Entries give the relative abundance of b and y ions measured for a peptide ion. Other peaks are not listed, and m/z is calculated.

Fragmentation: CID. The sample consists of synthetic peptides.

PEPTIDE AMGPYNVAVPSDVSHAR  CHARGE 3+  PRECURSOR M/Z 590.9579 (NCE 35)
175.1190 | 309 <y_1>
203.0849 | 515 <b_2>
260.1064 | 206 <b_3>
357.1591 | 206 <b_4>
434.7172 | 3196 <y_8++>
470.2470 | 309 <y_4>
484.2514 | 412 <y_9++>
520.2224 | 1546 <b_5>
569.3154 | 825 <y_5>
626.3256 | 515 <y_12++>
634.2654 | 103 <b_6>
684.3423 | 412 <y_6>
707.8573 | 412 <y_13++>
733.3338 | 309 <b_7>
756.3837 | 1958 <y_14++>
763.3588 | 103 <b_15++>
771.3744 | 206 <y_7>
784.8944 | 10000 <y_15++>
804.3709 | 309 <b_8>
850.4147 | 206 <y_16++>
868.4272 | 1649 <y_8>
903.4393 | 515 <b_9>
967.4955 | 103 <y_9>
1038.5327 | 103 <y_10>

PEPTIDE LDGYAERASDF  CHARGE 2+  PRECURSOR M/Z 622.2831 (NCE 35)
229.1183 | 1300 <b_2>
281.1132 | 2000 <y_2>
286.1397 | 800 <b_3>
368.1452 | 600 <y_3>
398.1852 | 200 <y_7++>
403.1956 | 2600 <b_7++>
438.7141 | 200 <b_8++>
439.1823 | 1000 <y_4>
449.2031 | 1000 <b_4>
479.7169 | 200 <y_8++>
482.2302 | 300 <b_9++>
508.2276 | 2100 <y_9++>
520.2402 | 2100 <b_5>
539.7437 | 10000 <b_10++>
565.7411 | 1300 <y_10++>
595.2834 | 3401 <y_5>
649.2828 | 700 <b_6>
724.3260 | 4299 <y_6>
795.3632 | 8198 <y_7>
805.3839 | 1801 <b_7>
876.4210 | 2200 <b_8>
958.4265 | 800 <y_8>
963.4531 | 3999 <b_9>
1015.4479 | 5098 <y_9>
1078.4800 | 1700 <b_10>
1130.4749 | 900 <y_10>

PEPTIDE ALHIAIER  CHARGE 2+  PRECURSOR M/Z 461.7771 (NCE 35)
175.1190 | 300 <y_1>
304.1616 | 900 <y_2>
322.1874 | 2300 <b_3>
369.7165 | 10000 <y_6++>
417.2456 | 700 <y_3>
426.2585 | 600 <y_7++>
435.2714 | 1000 <b_4>
488.2827 | 3301 <y_4>
506.3085 | 400 <b_5>
601.3668 | 3201 <y_5>
619.3926 | 200 <b_6>
738.4257 | 700 <y_6>
748.4352 | 200 <b_7>

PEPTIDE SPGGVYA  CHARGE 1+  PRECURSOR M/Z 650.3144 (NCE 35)
242.1135 | 200 <b_3>
253.1183 | 400 <y_2>
299.1350 | 800 <b_4>
352.1867 | 300 <y_3>
398.2034 | 10000 <b_5>
466.2296 | 200 <y_5>
561.2667 | 6099 <b_6>
563.2824 | 400 <y_6>

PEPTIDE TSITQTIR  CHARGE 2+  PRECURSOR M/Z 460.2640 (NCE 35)
175.1190 | 3701 <y_1>
189.0870 | 2000 <b_2>
259.1583 | 300 <y_4++>
288.2030 | 6201 <y_2>
302.1711 | 600 <b_3>
309.6821 | 100 <y_5++>
366.2242 | 3000 <y_6++>
389.2507 | 2400 <y_3>
403.2187 | 2300 <b_4>
409.7402 | 500 <y_7++>
517.3093 | 3301 <y_4>
531.2773 | 800 <b_5>
618.3569 | 10000 <y_5>
632.3250 | 500 <b_6>
731.4410 | 5898 <y_6>
745.4091 | 600 <b_7>
818.4730 | 300 <y_7>

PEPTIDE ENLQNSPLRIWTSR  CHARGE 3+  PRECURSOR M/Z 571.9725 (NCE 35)
244.0928 | 361 <b_2>
262.1510 | 241 <y_2>
275.1426 | 241 <y_4++>
357.1768 | 361 <b_3>
363.1987 | 1807 <y_3>
409.7352 | 1927 <y_6++>
466.2773 | 241 <y_7++>
485.2354 | 602 <b_4>
514.8036 | 5059 <y_8++>
526.7778 | 361 <b_9++>
549.2780 | 3132 <y_4>
558.3196 | 10000 <y_9++>
615.3411 | 9878 <y_10++>
662.3621 | 1445 <y_5>
676.3595 | 120 <b_11++>
679.3704 | 4458 <y_11++>
726.8834 | 241 <b_12++>
735.9124 | 2651 <y_12++>
792.9339 | 120 <y_13++>

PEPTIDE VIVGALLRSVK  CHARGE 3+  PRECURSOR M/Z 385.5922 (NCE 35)
213.1598 | 1100 <b_2>
422.2742 | 500 <y_8++>
471.8084 | 10000 <y_9++>
528.3504 | 400 <y_10++>

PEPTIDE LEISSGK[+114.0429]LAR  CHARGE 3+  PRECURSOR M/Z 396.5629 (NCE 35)
175.1190 | 300 <y_1>
243.1339 | 3501 <b_2>
246.1561 | 800 <y_2>
301.1927 | 400 <y_4++>
329.7034 | 500 <y_5++>
356.2180 | 500 <b_3>
359.2401 | 1700 <y_3>
373.2194 | 900 <y_6++>
415.2243 | 200 <b_7++>
416.7354 | 1801 <y_7++>
443.2500 | 200 <b_4>
473.2774 | 10000 <y_8++>
530.2820 | 100 <b_5>
537.7988 | 1700 <y_9++>
587.3035 | 200 <b_6>
658.3995 | 200 <y_5>
745.4315 | 300 <y_6>
832.4636 | 200 <y_7>

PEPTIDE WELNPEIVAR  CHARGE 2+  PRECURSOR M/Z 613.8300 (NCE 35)
246.1561 | 600 <y_2>
316.1292 | 4800 <b_2>
342.7056 | 300 <y_6++>
345.2245 | 1100 <y_3>
429.2133 | 1700 <b_3>
456.2691 | 200 <y_8++>
458.3085 | 600 <y_4>
543.2562 | 3899 <b_4>
587.3511 | 500 <y_5>
640.3090 | 100 <b_5>
684.4039 | 10000 <y_6>
769.3515 | 200 <b_6>
798.4468 | 4900 <y_7>
882.4356 | 600 <b_7>
911.5309 | 9902 <y_8>
981.5040 | 400 <b_8>
1040.5735 | 600 <y_9>
1052.5411 | 200 <b_9>